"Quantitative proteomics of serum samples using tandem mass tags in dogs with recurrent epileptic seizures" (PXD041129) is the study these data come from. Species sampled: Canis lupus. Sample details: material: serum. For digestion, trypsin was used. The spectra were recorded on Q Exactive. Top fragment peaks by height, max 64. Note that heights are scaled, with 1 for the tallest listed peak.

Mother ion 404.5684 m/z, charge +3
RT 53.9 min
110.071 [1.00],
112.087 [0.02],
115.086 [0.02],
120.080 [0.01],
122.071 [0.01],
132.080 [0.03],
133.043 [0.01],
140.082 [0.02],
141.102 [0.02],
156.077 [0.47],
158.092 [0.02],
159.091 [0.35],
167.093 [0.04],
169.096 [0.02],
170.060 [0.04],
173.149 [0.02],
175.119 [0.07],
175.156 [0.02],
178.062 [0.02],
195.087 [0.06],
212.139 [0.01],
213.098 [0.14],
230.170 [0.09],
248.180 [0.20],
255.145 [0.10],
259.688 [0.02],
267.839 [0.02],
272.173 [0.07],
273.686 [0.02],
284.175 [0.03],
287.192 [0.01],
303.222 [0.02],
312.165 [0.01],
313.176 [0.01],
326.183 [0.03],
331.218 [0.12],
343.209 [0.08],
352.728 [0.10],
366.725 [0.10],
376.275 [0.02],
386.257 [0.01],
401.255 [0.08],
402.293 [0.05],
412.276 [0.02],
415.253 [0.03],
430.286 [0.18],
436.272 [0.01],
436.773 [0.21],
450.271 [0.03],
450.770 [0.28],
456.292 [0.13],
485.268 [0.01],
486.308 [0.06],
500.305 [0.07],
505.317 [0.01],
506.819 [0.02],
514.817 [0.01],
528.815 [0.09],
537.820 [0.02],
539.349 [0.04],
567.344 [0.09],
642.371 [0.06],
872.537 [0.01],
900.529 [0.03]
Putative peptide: not identified
Precursor neutral mass: 1210.683 Da